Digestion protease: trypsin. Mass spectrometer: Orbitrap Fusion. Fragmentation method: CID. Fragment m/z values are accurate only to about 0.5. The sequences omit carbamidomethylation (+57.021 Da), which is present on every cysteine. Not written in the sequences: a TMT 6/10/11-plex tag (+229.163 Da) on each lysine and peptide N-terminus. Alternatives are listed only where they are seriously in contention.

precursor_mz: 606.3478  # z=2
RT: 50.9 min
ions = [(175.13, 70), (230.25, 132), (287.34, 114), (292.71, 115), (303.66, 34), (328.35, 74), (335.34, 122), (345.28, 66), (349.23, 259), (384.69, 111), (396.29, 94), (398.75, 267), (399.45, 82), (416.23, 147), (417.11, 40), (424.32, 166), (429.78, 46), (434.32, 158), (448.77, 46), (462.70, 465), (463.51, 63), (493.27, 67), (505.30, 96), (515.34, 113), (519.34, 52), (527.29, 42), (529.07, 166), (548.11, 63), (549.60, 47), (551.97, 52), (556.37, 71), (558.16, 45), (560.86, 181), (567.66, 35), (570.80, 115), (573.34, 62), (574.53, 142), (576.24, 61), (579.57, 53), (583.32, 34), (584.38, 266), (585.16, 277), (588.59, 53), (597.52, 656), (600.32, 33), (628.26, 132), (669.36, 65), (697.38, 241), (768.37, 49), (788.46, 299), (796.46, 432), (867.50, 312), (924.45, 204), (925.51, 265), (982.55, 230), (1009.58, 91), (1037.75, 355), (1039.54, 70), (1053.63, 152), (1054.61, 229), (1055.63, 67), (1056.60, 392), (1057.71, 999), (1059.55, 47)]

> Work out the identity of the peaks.
175.13	y1+
345.28	y3+
416.23	y4+
515.34	y5+
788.46	y7+
925.51	y8+
287.34	b1+
424.32	b2+
584.38	b3+
697.38	b4+
349.23	b4++
796.46	b5+
398.75	b5++
867.50	b6+
434.32	b6++
924.45	b7+
462.70	b7++
1037.75	b8+
519.34	b8++
396.29	a2+
556.37	a3+
669.36	a4+
1009.58	a8+
597.52	precursor-H2O++
417.11	y4+ isotope

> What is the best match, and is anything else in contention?
GHCLVAGIR
P(correct): 0.99
Also possible: n/a